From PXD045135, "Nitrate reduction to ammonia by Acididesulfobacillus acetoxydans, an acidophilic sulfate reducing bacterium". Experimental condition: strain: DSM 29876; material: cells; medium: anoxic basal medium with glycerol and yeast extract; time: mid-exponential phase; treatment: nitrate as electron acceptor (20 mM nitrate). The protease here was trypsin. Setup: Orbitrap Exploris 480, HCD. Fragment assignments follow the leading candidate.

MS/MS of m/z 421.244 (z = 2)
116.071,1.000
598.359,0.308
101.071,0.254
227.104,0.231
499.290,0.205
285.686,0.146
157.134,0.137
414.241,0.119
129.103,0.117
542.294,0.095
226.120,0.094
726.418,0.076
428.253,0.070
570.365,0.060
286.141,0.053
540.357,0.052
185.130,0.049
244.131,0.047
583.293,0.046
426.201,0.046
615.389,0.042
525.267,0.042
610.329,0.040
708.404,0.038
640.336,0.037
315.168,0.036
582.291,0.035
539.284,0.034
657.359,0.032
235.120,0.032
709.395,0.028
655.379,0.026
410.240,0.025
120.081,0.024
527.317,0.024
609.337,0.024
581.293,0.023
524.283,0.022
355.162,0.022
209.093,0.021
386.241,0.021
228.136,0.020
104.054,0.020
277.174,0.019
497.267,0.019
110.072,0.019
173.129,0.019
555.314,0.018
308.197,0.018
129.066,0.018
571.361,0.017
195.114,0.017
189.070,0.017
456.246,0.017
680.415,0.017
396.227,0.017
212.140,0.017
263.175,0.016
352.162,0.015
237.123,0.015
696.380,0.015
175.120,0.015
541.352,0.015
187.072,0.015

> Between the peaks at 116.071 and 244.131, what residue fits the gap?
The gap amounts to 128.060; the matching residue is glutamine (Q) at residue mass 128.059.

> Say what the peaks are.
116.071 is y1 +P, 244.131 is y2 +Q, 414.241 is y4 +AV, 657.359 is y6 +KD, 185.130 is b2 +AL, 428.253 is b4 +KD, 499.290 is b5 +A, 598.359 is b6 +V, 726.418 is b7 +Q, 226.120 is y2-H2O, 227.104 is y2-NH3, 396.227 is y4-H2O, 640.336 is y6-NH3, 410.240 is b4-H2O, 708.404 is b7-H2O, 709.395 is b7-NH3, 157.134 is a2, 570.365 is a6, 187.072 is int(DA), 228.136 is int(VQ), 286.141 is int(DAV), 315.168 is int(KDA), 101.071 is imm. Q

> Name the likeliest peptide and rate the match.
ALKDAVQP - high, 98%

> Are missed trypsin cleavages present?
The missed-cleavage count is 1, with no cut after K3.

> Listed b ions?
b2, b4, b5, b6 and b7.

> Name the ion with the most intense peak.
m/z 116.071: y1, the last residue (P), charge 1+.